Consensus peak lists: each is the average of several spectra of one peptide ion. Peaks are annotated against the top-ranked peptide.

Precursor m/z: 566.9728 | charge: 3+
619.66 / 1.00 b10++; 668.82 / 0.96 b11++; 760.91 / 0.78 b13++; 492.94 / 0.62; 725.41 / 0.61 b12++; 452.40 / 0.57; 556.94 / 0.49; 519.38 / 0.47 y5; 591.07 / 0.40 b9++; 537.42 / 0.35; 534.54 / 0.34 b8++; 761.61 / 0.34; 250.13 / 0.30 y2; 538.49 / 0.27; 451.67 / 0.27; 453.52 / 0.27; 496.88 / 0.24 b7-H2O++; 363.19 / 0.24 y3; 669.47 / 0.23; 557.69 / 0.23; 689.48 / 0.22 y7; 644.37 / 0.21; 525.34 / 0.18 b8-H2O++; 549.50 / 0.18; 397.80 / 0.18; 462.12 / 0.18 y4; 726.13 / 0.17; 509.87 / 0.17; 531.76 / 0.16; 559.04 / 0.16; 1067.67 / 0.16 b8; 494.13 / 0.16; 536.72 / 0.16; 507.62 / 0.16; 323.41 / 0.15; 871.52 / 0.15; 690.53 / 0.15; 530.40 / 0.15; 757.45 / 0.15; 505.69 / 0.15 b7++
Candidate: (itraq8)-AAYALSEGLGVIAC(cam)
ID confidence: 90%
Formula: C68[13C]7H123N18[15N]O23S | Explained intensity: 51% | Cleavages seen: 7 of 13 | Protein: Triosephosphate isomerase, chloroplastic (TIM, Q9SKP6)

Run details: Species sampled: Arabidopsis thaliana. For these spectra the fragmentation method was CID. Expect fragment mass errors of up to 0.5 m/z.